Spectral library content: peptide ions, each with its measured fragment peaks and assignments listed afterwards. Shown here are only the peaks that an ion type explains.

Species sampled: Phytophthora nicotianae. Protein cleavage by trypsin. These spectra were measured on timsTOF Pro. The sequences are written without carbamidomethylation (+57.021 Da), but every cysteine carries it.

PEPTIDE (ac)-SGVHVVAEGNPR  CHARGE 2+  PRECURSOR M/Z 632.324
1263.648; I=100 precursor
742.389; I=16 y7
841.456; I=11 y8
978.513; I=10 y9
643.317; I=8 y6
423.201; I=6 b4
522.272; I=5 b5
621.335; I=4 b6
692.364; I=2 b7
443.239; I=2 y4
1134.600; I=2 y11
572.284; I=2 y5
992.482; I=2 b10
P(correct): 99%

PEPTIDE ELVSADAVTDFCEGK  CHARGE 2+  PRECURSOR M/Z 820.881
856.353; I=100 y7
1299.560; I=81 y12
1141.491; I=63 y10
955.425; I=62 y8
1398.615; I=45 y13
1026.458; I=34 y9
1212.527; I=26 y11
785.406; I=26 b8
668.329; I=25 b7-H2O
755.305; I=24 y6
686.340; I=22 b7
640.277; I=19 y5
597.290; I=15 b6-H2O
493.211; I=15 y4
482.264; I=14 b5-H2O
243.134; I=11 b2
615.300; I=11 b6
767.389; I=10 b8-H2O
342.203; I=10 b3
411.227; I=9 b4-H2O
345.144; I=8 int(SADA)
500.274; I=7 b5
1380.631; I=7 y13-H2O
429.230; I=6 b4
1281.565; I=6 y12-H2O
886.461; I=5 b9
812.377; I=3 precursor-NH3^2
P(correct): 99%

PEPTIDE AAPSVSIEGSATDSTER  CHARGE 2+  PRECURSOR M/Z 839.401
1535.726; I=100 y15
1677.796; I=93 precursor
1052.459; I=18 y10
923.409; I=16 y9
1252.571; I=13 y12
608.343; I=7 b7-H2O
755.394; I=7 b8
1517.710; I=6 y15-H2O
779.358; I=5 y7
626.353; I=5 b7
408.227; I=5 b5-H2O
866.387; I=4 y8
513.273; I=3 b6
426.237; I=3 b5
1165.549; I=3 y11
737.390; I=2 b8-H2O
803.891; I=2 y16^2
613.321; I=2 int(PSVSIE)
952.488; I=2 b11-H2O
812.413; I=2 b9
492.242; I=1 y4
727.402; I=1 a8
1351.637; I=1 y13
708.319; I=1 y6
899.452; I=1 b10
970.491; I=1 b11
P(correct): 99%

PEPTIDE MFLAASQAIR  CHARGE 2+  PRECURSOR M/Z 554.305
716.409; I=100 y7
829.492; I=86 y8
645.368; I=41 y6
976.560; I=17 y9
574.332; I=16 y5
279.121; I=6 b2
392.201; I=5 b3
811.482; I=3 y8-H2O
487.295; I=3 y4
P(correct): 99%

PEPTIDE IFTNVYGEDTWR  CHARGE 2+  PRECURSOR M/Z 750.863
926.405; I=100 y7
763.340; I=57 y6
1240.568; I=40 y10
575.321; I=18 b5
1025.469; I=16 y8
1139.511; I=13 y9
1387.639; I=8 y11
706.316; I=8 y5
462.243; I=7 y3
577.280; I=7 y4
547.328; I=6 a5
1222.546; I=6 y10-H2O
458.245; I=5 b4-H2O
476.252; I=4 b4
557.310; I=4 b5-H2O
738.385; I=4 b6
685.803; I=3 y11-NH3^2
261.160; I=2 b2
233.165; I=2 a2
710.390; I=2 a6
924.460; I=2 b8
361.199; I=1 y2
363.168; I=1 int(FTN)
P(correct): 99%